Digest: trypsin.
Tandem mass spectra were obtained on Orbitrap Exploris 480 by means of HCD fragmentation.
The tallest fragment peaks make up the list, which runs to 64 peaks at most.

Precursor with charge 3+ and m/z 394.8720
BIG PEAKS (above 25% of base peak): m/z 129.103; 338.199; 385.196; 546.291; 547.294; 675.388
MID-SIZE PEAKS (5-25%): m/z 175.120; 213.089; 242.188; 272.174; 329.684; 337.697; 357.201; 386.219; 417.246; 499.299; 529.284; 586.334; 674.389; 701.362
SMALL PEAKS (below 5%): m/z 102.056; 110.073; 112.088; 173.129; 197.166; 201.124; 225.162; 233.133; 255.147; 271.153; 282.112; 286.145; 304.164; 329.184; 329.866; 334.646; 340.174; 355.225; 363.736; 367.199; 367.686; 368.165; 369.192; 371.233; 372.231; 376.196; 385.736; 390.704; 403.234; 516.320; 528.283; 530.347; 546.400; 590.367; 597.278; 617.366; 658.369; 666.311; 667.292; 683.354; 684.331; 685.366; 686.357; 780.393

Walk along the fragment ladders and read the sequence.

Converting the precursor at m/z 394.8720 (3+) to neutral mass gives 1181.594 Da.

y series, C-terminal residue first, counted from water plus a proton (19.018):
y1 175.120: +156.102 = R
y2 272.174: +97.054 = P
y3 386.219: +114.045 = N
y4 499.299: +113.080 = L/I
y5 586.334: +87.035 = S
y6 701.362: +115.028 = D
How far from the last y ion to MH+? 481.24 = a gap (residues unknown)

b ladder, read from the N-terminal end, beginning with a proton (1.007):
b2 271.153: +270.146 = perhaps N + R (order unknown)
b3 385.196: +114.043 = N
b5 597.278: +212.082 = perhaps D + P (order unknown)

Joining the ladders at b 385.196 and y 701.362: 97.05 = P

The steps fix [gap 270.146]NPDSLNPR, where a mass stands for residues that they leave open. Mass does not tell L from I, so L stands for either.

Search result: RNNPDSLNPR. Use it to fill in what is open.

RN accounts for the 270.146 gap (calc. 270.144).
The whole peptide comes to 1181.590 Da, against 1181.594 measured.

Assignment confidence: high
Matched peaks:
immonium R-NH3: 112.088
y1: 175.120
y2-NH3: 255.147
b2: 271.153
y2: 272.174
a3: 357.201
b3-NH3: 368.165
y3-NH3: 369.192
b3: 385.196
y3: 386.219
y7-H2O 2+: 390.704
y4: 499.299
y5: 586.334
b5: 597.278
y6-H2O: 683.354
y6-NH3: 684.331
y6: 701.362